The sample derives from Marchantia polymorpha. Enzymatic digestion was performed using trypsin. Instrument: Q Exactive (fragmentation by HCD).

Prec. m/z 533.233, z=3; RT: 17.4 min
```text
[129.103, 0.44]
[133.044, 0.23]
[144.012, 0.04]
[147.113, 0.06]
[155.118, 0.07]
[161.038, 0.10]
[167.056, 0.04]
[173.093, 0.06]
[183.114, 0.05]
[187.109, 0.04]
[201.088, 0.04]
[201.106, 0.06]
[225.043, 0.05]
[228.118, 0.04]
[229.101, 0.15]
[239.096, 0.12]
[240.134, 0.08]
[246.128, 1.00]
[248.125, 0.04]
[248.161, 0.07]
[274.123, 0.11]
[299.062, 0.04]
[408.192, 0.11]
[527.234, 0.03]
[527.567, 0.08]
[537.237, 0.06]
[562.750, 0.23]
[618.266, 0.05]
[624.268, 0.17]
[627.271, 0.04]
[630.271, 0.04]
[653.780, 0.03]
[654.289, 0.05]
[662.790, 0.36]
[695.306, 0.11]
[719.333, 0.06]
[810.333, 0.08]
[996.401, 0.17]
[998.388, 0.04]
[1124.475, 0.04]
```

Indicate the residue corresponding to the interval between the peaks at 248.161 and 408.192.
Gap of 160.031 observed, consistent with residue mass 160.031 for cysteine (C) with carbamidomethylation.

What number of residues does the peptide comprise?
Number of residues: 14.

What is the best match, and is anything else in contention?
C(cam)IAEKGEDASEC(cam)TK, 99%

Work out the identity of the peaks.
y1 (147.113); y2 (248.161); y3 (408.192); y4 (537.237); y5 (624.268); y6 (695.306); y7 (810.333); y9 (996.401); y10 2+ (562.750); y11 2+ (627.271); y12 2+ (662.790); y13 2+ (719.333); b2 (274.123); y1-H2O (129.103); y11-H2O 2+ (618.266); y12-H2O 2+ (653.780); a1 (133.044); a2 (246.128); precursor-H2O 3+ (527.234); int AE-CO (173.093); int AE (201.088)

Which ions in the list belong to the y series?
y1, y2, y3, y4, y5, y6, y7, y9, y10, y11, y12 and y13.

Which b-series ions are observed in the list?
b2.

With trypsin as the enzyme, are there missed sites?
1, after K5.